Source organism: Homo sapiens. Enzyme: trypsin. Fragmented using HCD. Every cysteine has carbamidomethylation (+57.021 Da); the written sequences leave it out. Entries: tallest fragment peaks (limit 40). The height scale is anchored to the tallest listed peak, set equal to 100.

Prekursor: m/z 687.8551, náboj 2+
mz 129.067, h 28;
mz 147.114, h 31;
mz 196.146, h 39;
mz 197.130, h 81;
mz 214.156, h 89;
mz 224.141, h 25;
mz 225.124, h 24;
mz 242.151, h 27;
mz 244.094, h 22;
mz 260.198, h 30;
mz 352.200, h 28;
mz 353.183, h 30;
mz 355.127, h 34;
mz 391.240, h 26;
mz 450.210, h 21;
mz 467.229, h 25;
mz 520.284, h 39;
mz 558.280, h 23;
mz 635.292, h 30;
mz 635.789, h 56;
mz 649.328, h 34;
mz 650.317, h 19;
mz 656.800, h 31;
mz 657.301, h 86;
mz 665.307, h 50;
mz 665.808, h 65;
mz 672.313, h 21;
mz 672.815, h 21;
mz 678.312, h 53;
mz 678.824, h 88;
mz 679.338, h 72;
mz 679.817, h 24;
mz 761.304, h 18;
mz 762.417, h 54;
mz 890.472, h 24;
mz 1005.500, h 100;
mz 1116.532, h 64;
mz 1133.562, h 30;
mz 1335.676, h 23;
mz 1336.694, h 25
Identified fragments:
- y1, 147.114
- a2, 214.156
- b2-H2O, 224.141
- b2-NH3, 225.124
- b2, 242.151
- internal QN(deam), 244.094
- y2, 260.198
- b3-H2O, 352.200
- b3-NH3, 353.183
- y3, 391.240
- b4-H2O, 467.229
- y4, 520.284
- y9-H2O++, 558.280
- y5, 649.328
- parent-NH3++, 679.338
- y6, 762.417
- y7, 890.472
- y8, 1005.500
- y9-NH3, 1116.532
- y9, 1133.562
Matches:
#1 QIQN(deam)QLEEMLK	0.95
Modifications: deamidation on N4; Calculated mass: 1373.6861 Da; Precursor error: +7.0 ppm; Matched intensity: 49%; Taxon: Homo sapiens; Observed mass: 1373.696 Da; Residues whose order the peaks leave open: Q1-I2